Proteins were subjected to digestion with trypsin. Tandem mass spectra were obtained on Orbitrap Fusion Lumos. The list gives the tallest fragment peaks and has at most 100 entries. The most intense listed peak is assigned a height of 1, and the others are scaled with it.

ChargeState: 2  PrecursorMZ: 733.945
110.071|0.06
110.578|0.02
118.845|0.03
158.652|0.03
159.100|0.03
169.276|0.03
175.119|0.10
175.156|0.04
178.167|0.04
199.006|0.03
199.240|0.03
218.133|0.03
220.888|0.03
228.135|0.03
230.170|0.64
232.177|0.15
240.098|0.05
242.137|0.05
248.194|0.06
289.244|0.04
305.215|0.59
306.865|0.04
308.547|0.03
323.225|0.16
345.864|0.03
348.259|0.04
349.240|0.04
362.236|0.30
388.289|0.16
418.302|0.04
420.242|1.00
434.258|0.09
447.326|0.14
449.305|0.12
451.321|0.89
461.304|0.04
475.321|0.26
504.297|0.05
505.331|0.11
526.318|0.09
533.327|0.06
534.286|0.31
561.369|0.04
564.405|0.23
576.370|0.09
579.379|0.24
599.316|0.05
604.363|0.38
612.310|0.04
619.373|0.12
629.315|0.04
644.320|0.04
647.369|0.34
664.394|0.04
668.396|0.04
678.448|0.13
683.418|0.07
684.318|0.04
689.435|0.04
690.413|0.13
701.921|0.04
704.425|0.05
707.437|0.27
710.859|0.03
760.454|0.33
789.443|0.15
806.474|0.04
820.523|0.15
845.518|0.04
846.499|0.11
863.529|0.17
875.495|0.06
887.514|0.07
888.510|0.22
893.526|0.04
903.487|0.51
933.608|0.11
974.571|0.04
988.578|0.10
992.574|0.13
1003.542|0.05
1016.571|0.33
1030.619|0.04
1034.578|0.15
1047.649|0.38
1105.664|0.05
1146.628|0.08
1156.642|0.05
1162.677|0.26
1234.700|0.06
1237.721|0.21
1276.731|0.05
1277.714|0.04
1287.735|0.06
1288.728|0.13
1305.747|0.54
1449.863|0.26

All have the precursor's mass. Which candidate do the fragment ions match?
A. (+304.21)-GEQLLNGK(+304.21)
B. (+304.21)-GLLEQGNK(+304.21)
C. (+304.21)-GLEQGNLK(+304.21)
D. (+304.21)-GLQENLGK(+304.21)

The answer is C. The matched b and y ions number 5 for A, 7 for B, 12 for C and 6 for D.

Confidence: 98%
Identified fragments:
| m/z | ion |
|---|---|
| 305.22 | tag ion |
| 362.24 | b(1) |
| 447.33 | a(2) |
| 451.32 | y(1) |
| 475.32 | b(2) |
| 564.41 | y(2) |
| 576.37 | a(3) |
| 604.36 | b(3) |
| 678.45 | y(3) |
| 789.44 | b(5) |
| 846.50 | y(5)-NH3 |
| 863.53 | y(5) |
| 875.50 | a(6) |
| 903.49 | b(6) |
| 988.58 | a(7) |
| 992.57 | y(6) |
| 1016.57 | b(7) |
| 1105.66 | y(7) |